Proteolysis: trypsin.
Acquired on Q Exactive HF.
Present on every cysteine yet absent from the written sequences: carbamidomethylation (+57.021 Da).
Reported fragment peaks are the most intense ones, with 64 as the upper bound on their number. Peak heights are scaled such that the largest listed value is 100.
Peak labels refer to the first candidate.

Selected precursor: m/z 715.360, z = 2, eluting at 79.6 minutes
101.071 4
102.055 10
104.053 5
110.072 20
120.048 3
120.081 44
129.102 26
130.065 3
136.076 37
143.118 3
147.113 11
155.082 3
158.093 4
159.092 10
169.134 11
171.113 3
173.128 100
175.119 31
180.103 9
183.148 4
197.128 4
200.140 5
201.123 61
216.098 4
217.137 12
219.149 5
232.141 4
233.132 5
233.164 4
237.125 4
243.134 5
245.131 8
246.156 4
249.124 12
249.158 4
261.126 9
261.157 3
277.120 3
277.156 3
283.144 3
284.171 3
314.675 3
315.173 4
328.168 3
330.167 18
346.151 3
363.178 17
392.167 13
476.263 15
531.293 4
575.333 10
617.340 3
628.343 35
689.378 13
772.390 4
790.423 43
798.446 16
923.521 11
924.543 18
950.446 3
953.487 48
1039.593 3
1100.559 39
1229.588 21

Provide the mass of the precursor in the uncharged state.
Neutral mass: 1428.705 Da; formula: (m/z − 1.00728) × 2.

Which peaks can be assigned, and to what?
E immonium (102.055), M immonium (104.053), F immonium (120.081), Y immonium (136.076), internal LG-CO (143.118), y1-NH3+ (158.093), internal LG (171.113), a2+ (173.128), y1+ (175.119), b2+ (201.123), internal TN (216.098), internal LE (243.134), internal EF-CO (249.124), internal EF (277.120), b3+ (330.167), y3-NH3+ (346.151), y3+ (363.178), y4+ (476.263), y5+ (575.333), y6+ (689.378), y7+ (790.423), y8+ (953.487), y9+ (1100.559), y10+ (1229.588)

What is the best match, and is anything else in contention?
SLEFYTNVLGMR
Certainty: 99%